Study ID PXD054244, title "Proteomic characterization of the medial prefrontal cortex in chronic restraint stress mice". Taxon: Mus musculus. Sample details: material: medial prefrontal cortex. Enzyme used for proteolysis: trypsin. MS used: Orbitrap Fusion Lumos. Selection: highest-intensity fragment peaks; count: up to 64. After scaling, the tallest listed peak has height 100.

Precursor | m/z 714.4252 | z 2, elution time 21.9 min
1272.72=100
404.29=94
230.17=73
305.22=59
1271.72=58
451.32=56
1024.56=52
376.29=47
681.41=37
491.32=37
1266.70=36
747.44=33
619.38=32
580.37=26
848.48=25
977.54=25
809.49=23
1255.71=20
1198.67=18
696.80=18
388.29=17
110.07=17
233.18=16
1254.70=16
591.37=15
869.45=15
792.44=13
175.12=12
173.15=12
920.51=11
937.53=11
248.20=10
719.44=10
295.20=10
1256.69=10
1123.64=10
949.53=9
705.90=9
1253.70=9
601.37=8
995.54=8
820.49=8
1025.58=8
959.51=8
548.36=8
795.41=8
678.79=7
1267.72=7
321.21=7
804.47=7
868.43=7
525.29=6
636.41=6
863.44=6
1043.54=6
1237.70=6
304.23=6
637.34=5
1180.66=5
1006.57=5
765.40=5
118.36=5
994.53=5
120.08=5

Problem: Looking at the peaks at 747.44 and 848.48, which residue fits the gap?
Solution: They sit 101.04 apart, and that matches threonine (T) (residue mass 101.05).

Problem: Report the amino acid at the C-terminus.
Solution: Lysine (K).

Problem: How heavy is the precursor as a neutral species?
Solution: A neutral mass of 1426.836 Da follows from (m/z − 1.00728) × 2.

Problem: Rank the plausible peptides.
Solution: (+304.21)-VSQQTEK(+304.21) (very strong)

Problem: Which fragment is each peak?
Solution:
404.29  b1
305.22  intact tag
451.32  y1
1024.56  y6
376.29  a1
681.41  y3
491.32  b2
747.44  b4
619.38  b3
580.37  y2
848.48  b5
977.54  b6
591.37  a3
792.44  y4-NH3
920.51  y5-NH3
937.53  y5
719.44  a4
949.53  a6
705.90  precursor-NH3^2
601.37  b3-H2O
820.49  a5
959.51  b6-H2O
1006.57  y6-H2O

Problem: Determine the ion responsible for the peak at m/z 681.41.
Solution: The signal at m/z 681.41 corresponds to y3, namely the last 3 residues (TEK), charge 1+.

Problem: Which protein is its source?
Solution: Programmed cell death protein 5 (Pdcd5, P56812), residues 99 to 105.